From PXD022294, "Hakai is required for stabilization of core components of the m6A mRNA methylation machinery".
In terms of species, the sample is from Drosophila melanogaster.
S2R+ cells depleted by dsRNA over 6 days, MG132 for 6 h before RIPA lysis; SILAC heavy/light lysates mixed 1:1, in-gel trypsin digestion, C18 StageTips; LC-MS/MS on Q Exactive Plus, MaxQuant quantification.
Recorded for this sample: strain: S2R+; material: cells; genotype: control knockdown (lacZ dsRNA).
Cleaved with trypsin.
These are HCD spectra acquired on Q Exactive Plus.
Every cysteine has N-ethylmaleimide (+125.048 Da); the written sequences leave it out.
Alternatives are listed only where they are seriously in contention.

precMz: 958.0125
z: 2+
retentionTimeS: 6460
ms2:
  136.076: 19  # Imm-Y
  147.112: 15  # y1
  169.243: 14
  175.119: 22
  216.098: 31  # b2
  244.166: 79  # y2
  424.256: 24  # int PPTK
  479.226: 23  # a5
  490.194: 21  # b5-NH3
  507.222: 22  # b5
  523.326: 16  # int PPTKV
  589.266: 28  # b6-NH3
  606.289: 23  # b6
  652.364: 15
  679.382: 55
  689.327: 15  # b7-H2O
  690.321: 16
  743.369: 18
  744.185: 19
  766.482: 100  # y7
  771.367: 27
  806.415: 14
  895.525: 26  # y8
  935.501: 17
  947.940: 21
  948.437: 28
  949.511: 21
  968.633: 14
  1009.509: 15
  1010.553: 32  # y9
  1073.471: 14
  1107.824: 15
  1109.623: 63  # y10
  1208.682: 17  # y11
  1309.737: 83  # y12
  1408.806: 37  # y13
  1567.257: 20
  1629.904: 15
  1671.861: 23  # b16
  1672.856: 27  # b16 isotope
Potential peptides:
- TNAGYVTVVDEPPTKVPK	almost certain
Formula: C86H139N21O28 | Error: +0.3 ppm | Share of listed intensity explained: 66% | Measured neutral mass: 1914.010 Da